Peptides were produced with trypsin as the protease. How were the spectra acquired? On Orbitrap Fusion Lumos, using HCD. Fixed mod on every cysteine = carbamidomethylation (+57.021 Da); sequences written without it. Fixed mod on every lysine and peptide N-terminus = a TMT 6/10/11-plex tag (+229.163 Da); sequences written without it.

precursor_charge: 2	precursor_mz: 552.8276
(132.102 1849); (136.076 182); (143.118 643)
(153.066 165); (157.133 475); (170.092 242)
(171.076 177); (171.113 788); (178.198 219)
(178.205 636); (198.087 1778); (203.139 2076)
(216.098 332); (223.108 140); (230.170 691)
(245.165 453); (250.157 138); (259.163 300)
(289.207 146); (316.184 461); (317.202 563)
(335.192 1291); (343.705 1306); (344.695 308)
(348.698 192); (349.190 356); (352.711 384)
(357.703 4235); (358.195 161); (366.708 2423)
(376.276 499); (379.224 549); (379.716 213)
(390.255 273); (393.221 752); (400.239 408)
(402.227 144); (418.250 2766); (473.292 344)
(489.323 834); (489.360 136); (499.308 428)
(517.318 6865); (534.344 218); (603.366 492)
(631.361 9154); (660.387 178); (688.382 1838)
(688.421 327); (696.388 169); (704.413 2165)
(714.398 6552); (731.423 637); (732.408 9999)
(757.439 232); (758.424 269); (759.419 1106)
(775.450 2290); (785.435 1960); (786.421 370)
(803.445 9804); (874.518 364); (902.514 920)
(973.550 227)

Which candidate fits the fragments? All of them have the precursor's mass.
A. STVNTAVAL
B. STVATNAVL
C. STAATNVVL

A = STVNTAVAL.

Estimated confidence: firm
Assignments: 732.408: b5, 803.445: b6, 631.361: b4, 517.318: b3, 714.398: b5-H2O, 418.250: b2, 775.450: a6, 704.413: a5, 203.139: y2, 785.435: b6-H2O, 132.102: y1, 198.087: int NT-H2O, 902.514: b7, 489.323: a3, 171.113: int AV, 230.170: whole tag, 143.118: int AV-CO, 317.202: b1, 603.366: a4, 499.308: b3-H2O, 400.239: b2-H2O, 786.421: b6-NH3, 874.518: a7, 216.098: int NT, 390.255: a2, 973.550: b8, 289.207: a1